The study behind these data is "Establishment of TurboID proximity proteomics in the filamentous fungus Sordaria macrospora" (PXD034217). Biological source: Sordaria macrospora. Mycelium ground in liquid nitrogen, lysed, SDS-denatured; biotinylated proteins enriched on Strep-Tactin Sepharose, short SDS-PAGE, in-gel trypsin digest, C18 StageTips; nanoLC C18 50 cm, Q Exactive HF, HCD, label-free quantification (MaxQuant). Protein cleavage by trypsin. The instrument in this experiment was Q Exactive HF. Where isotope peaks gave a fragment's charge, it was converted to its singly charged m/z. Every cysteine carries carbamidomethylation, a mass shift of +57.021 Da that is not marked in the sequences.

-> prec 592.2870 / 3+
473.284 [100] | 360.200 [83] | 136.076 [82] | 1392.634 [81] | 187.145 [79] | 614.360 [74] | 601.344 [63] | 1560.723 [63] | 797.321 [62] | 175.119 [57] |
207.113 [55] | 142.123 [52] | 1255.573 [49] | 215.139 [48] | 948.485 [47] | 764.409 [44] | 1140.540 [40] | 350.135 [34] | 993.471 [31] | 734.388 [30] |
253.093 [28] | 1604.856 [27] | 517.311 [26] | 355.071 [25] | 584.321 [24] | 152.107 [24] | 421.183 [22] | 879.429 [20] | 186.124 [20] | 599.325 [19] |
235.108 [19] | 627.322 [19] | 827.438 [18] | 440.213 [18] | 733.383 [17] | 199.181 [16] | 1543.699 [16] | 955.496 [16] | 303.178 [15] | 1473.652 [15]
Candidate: LTPAHDFNDYQLGQR
ID confidence: 99%
Theoretical neutral mass: 1773.8434 Da; Error: -2.4 ppm; Explained intensity: 60%; Bonds covered: 12 of 14; Protein's organism: Sordaria macrospora; Measured neutral mass: 1773.839 Da; Order taken from the database: L1-T2, P3-A4
Labelled peaks:
ion	m/z
y4	473.284
y3	360.200
imm. Y	136.076
y11	1392.634
a2	187.145
y5	601.344
y13	1560.723
y1	175.119
y10	1255.573
b2	215.139
y6	764.409
y9	1140.540
y8	993.471
internal HD	253.093
y5-NH3	584.321
internal PAHD	421.183
y7	879.429
y13-NH3	1543.699
y2	303.178